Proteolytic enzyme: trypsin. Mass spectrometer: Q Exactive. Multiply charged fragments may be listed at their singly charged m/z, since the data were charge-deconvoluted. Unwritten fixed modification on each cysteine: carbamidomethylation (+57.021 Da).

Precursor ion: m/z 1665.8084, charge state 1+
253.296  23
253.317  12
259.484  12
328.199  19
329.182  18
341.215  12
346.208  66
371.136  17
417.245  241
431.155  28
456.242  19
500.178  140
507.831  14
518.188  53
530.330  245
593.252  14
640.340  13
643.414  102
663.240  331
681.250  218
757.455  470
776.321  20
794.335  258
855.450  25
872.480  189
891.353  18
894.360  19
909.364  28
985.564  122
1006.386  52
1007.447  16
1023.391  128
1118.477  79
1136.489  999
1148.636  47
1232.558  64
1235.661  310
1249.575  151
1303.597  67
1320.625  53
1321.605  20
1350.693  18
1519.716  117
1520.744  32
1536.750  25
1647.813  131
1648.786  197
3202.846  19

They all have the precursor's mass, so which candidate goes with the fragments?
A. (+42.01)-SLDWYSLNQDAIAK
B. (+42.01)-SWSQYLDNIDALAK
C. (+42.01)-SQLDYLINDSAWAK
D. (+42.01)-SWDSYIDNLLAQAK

Select D ((+42.01)-SWDSYIDNLLAQAK). Matches (b and y ions) = 4 for A, 3 for B, 2 for C and 20 for D.

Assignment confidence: almost certain
Annotation: 346.208 = y3, 417.245 = y4, 530.330 = y5, 643.414 = y6, 757.455 = y7, 872.480 = y8, 985.564 = y9, 1148.636 = y10, 1235.661 = y11, 1350.693 = y12, 1536.750 = y13, 431.155 = b3, 518.188 = b4, 681.250 = b5, 794.335 = b6, 909.364 = b7, 1136.489 = b9, 1249.575 = b10, 1320.625 = b11, 1519.716 = b13, 328.199 = y3-H2O, 855.450 = y8-NH3, 891.353 = b7-H2O, 1006.386 = b8-NH3, 1118.477 = b9-H2O, 1232.558 = b10-NH3, 1303.597 = b11-NH3, 1647.813 = parent-H2O, 1648.786 = parent-NH3, 341.215 = internal-NLL, 456.242 = internal-IDNL